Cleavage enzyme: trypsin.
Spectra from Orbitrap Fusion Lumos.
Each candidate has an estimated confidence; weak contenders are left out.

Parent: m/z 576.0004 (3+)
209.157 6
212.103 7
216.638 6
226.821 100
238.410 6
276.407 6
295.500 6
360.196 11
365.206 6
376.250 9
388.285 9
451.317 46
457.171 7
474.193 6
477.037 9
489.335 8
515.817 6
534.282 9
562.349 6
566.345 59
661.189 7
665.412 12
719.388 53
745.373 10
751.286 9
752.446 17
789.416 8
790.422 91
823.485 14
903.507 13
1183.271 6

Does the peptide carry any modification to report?
Yes, it is modified: a TMTpro tag on the N-terminus and a TMTpro tag on K11.

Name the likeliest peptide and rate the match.
* [TMTpro]-ALDDAIASVDK[TMTpro] (prob. 99%)

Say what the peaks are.
376.250 -> b1, 451.317 -> y1, 489.335 -> b2, 566.345 -> y2, 665.412 -> y3, 719.388 -> b4, 752.446 -> y4, 790.422 -> b5, 823.485 -> y5, 903.507 -> b6